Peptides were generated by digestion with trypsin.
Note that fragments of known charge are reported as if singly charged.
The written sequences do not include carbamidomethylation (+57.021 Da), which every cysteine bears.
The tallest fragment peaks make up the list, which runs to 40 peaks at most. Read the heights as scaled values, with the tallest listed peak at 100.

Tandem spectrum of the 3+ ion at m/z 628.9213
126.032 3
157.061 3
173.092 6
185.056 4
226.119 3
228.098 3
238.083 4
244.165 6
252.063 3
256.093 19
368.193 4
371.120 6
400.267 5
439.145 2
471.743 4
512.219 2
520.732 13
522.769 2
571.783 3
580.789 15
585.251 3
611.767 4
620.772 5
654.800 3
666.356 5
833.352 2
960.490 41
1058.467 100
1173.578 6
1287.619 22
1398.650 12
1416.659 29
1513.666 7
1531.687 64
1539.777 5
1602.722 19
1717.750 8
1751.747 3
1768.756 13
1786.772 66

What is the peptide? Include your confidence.
S(ph)DADENEEEEEKPRK - 0.99

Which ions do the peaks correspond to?
185.056 b2-H3PO4
256.093 b3-H3PO4
371.120 b4-H3PO4
400.267 y3
522.769 y8++
1173.578 y9
1287.619 y10
1398.650 y11-H2O
1416.659 y11
1513.666 y12-H2O
1531.687 y12
1602.722 y13
1717.750 y14